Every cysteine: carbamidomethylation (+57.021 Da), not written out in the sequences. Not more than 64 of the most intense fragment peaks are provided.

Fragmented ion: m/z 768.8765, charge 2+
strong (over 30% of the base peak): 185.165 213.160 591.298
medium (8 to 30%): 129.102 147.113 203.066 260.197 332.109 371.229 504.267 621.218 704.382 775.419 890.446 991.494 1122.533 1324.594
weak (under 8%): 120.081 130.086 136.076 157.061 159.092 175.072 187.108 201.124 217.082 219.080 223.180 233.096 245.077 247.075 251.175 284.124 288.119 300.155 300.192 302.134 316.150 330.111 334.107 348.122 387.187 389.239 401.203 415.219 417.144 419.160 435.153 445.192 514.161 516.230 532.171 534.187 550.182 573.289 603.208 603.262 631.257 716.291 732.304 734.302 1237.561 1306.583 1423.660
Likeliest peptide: IVSDMTDALSDELK [0.99]
Protein match: 3-oxoacyl-[acyl-carrier-protein] reductase FabG (fabG, P0A0H9); Peptide ends: one end was not made by the enzyme; Residues whose order the peaks leave open: none
Peak identities:
y1	147.113
y2	260.197
y3	389.239
y4	504.267
y5	591.298
y6	704.382
y7	775.419
y8	890.446
y9	991.494
y10	1122.533
y11	1237.561
y12	1324.594
y13	1423.660
b2	213.160
b3	300.192
b4	415.219
y1-H2O	129.102
y1-NH3	130.086
y3-H2O	371.229
y5-H2O	573.289
y12-H2O	1306.583
a2	185.165
int(SD-CO)	175.072
int(VS)	187.108
int(LS)	201.124
int(SD)	203.066
int(TD)	217.082
int(DM-CO)	219.080
int(MT)	233.096
int(DE)	245.077
int(DM)	247.075
int(VSD-H2O)	284.124
int(TDA)	288.119
int(DAL)	300.155
int(VSD)	302.134
int(LSD)	316.150
int(DMT-H2O)	330.111
int(SDE)	332.109
int(SDM)	334.107
int(DMT)	348.122
int(DALS)	387.187
int(TDAL)	401.203
int(MTDA)	419.160
int(SDMT)	435.153
int(LSDE)	445.192

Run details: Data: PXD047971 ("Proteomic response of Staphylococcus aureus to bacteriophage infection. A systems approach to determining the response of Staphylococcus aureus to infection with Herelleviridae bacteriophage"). The sample was sourced from Staphylococcus aureus. Conditions of this sample: strain: SA191REV (sequence type 239); material: cells; medium: LB. Enzymatic digestion was performed using trypsin. Mass spectrometer used: Q Exactive HF.